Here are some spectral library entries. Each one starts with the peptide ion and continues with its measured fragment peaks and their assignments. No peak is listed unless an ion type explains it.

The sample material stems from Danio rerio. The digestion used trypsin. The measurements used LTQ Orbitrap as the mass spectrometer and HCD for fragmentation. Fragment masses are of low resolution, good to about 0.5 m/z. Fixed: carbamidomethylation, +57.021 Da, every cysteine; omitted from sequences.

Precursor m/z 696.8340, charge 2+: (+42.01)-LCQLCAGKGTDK
[
(128.0 100) a1
(147.0 18) y1
(288.1 25) a2
(298.0 29) b2-H2O
(316.1 34) b2
(402.1 29) y4-H2O
(420.2 37) y4
(421.1 12) y4 iso1
(444.2 28) b3
(530.4 26) y5-H2O or y10-H2O(2+)
(548.3 9) y5
(605.2 37) y6
(606.3 11) y6 iso1
(676.4 35) y7
(677.3 14) y7 iso1
(818.4 10) y8-H2O
(819.4 10) y8-NH3
(836.3 50) y8
(837.4 24) y8 iso1
(932.5 7) y9-NH3
(949.5 42) y9
(950.4 17) y9 iso1
(973.6 6) b8
(1059.5 11) y10-H2O
(1060.6 27) y10-NH3
(1061.6 17) y10-NH3 iso1
(1077.6 21) y10
(1078.6 15) y10 iso1
(1237.6 16) y11
(1238.6 8) y11 iso1
]
Confidence: 85%